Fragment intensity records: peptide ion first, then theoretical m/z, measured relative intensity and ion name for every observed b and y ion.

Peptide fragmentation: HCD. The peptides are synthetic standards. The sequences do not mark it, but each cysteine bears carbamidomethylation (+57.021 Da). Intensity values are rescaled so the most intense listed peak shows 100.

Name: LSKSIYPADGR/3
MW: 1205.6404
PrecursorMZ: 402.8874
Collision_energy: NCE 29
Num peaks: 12
175.12 12 y1
201.12 7 b2
232.14 36 y2
258.13 55 y5^2
347.17 20 y3
416.25 5 b4
418.20 31 y4
515.26 100 y5
529.33 9 b5
678.32 4 y6
692.40 6 b6
878.44 7 y8

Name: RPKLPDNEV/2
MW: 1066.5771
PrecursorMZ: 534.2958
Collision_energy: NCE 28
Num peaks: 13
118.09 29 y1
254.16 27 b2
354.21 11 b6^2
361.17 7 y3
382.26 11 b3
411.24 14 b7^2
475.76 100 b8^2
495.34 38 b4
573.25 37 y5
686.34 5 y6
707.42 30 b6
814.43 6 y7
911.48 7 y8

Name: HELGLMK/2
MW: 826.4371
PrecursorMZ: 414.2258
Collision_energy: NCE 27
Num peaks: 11
147.11 81 y1
267.11 56 b2
278.15 37 y2
380.19 11 b3
391.24 5 y3
437.21 37 b4
448.26 13 y4
550.30 100 b5
561.34 39 y5
681.34 32 b6
690.39 46 y6

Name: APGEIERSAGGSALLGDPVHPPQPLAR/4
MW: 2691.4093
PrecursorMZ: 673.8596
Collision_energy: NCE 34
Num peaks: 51
169.10 9 b2
175.12 8 y1
226.12 6 b3
246.16 1 y2
341.21 4 y6^2
355.16 5 b4
371.22 1 y10^3
389.73 45 y7^2
420.71 2 b8^2
456.23 1 b9^2
456.29 8 y4
458.26 27 y8^2
466.26 1 y13^3
468.25 1 b5
484.74 1 b10^2
513.25 2 b11^2
556.32 33 y10^2
556.77 11 b12^2
584.35 2 y5
592.29 8 b13^2
642.35 18 y12^2
647.35 1 y20^3
648.83 4 b14^2
671.34 1 b21^3
681.40 17 y6
698.89 14 y13^2
699.38 15 y21^3
705.37 1 b15^2
742.40 3 y22^3
753.39 1 b7
755.43 5 y14^2
778.46 100 y7
780.09 4 y23^3
790.95 1 y15^2
823.11 1 y24^3
840.42 2 b8
842.11 11 y25^3
874.46 4 y26^3
889.46 1 b19^2
891.49 2 y18^2
911.46 2 b9
915.52 10 y8
968.48 1 b10
1014.58 1 y9
1025.50 2 b11
1111.64 4 y10
1112.53 7 b12
1183.57 6 b13
1283.69 2 y12
1296.65 3 b14
1581.79 2 b17

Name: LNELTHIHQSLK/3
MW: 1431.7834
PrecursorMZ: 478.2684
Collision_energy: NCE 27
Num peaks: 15
147.11 20 y1
228.13 21 b2
260.20 4 y2
357.18 8 b3
363.22 3 y6^2
431.75 10 y7^2
479.76 4 b8^2
482.27 28 y8^2
538.81 25 y9^2
587.30 8 b10^2
603.34 55 y10^2
612.35 12 y5
643.85 6 b11^2
660.36 100 y11^2
725.43 7 y6

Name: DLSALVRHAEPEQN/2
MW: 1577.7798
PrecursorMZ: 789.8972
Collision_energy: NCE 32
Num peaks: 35
133.06 7 y1
229.12 21 b2
261.12 32 y2
316.15 12 b3
387.19 14 b4
390.16 4 y3
446.75 5 b8^2
482.27 7 b9^2
487.21 80 y4
500.27 9 b5
540.27 1 y9^2
546.79 28 b10^2
595.32 10 b11^2
596.81 2 y10^2
599.34 2 b6
616.26 4 y5
632.33 2 y11^2
659.84 22 b12^2
675.84 5 y12^2
687.29 1 y6
723.87 19 b13^2
732.38 3 y13^2
755.44 17 b7
824.35 6 y7
892.50 12 b8
963.54 20 b9
980.45 14 y8
1079.52 13 y9
1092.58 100 b10
1189.63 1 b11
1192.61 7 y10
1263.64 5 y11
1318.68 14 b12
1350.68 7 y12
1446.73 1 b13

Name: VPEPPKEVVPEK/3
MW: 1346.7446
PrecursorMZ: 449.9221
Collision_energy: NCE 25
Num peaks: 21
147.11 8 y1
197.13 4 b2
276.16 1 y2
326.17 3 b3
373.21 22 y3
389.21 2 b7^2
414.74 1 y7^2
438.74 5 b8^2
463.27 3 y8^2
472.28 5 y4
511.80 100 y9^2
520.28 1 b5
571.34 6 y5
576.32 7 y10^2
624.85 94 y11^2
648.37 1 b6
700.39 5 y6
876.48 7 b8
925.54 3 y8
975.55 1 b9
1022.59 14 y9

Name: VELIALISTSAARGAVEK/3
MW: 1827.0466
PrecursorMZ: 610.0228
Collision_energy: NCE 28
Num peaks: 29
147.11 4 y1
229.12 62 b2
276.16 4 y2
342.20 32 b3
375.22 1 y3
401.23 1 y8^2
444.75 1 y9^2
455.29 4 b4
495.27 4 y10^2
503.28 1 y5
526.32 5 b5
538.79 18 y11^2
595.33 32 y12^2
639.41 2 b6
651.87 36 y13^2
659.38 1 y6
687.39 100 y14^2
730.42 2 y7
743.93 58 y15^2
752.49 1 b7
800.48 83 y16^2
865.00 19 y17^2
888.49 4 y9
989.54 4 y10
1076.57 12 y11
1098.64 2 b11
1189.65 5 y12
1373.77 1 y14
1453.84 1 b15